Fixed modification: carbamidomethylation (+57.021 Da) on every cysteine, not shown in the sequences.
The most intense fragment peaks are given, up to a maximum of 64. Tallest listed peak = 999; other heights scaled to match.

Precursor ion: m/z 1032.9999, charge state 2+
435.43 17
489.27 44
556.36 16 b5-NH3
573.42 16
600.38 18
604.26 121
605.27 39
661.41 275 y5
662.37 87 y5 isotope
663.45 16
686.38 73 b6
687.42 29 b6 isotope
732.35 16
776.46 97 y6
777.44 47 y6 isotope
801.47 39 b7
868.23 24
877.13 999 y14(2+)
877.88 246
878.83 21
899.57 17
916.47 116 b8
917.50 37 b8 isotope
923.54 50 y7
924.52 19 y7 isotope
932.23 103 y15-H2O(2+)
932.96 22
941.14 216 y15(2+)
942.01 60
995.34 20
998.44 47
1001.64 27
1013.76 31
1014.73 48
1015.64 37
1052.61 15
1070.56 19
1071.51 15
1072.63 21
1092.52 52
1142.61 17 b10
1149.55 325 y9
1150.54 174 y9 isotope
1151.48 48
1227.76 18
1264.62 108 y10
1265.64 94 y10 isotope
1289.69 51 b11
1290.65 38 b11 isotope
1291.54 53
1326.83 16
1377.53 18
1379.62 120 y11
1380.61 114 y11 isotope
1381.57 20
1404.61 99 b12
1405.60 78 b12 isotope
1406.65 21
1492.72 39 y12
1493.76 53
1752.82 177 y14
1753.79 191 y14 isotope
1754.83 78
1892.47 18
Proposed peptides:
  AIQPYLDDPEFDPEFIR, 99%
Mods: none; Formula: C96H137N21O30; Explained intensity: 74%; Bond coverage: 9 of 16; Observed mass: 2063.985 Da; Residues the ladder does not order: A1-I2, P4-Y5, P9-E10, P13-R17

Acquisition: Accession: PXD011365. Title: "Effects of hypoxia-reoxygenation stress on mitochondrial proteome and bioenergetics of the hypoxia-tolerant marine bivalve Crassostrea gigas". Source organism: Magallana gigas. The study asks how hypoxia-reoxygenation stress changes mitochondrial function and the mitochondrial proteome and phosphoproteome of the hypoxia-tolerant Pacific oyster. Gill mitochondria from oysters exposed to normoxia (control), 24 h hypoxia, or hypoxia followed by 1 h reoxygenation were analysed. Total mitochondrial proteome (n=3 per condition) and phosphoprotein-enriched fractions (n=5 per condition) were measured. Sample conditions: material: gill mitochondria; extract: phosphoprotein-enriched mitochondrial proteins. The sample was digested using trypsin. Fragment tolerance: 0.5 m/z.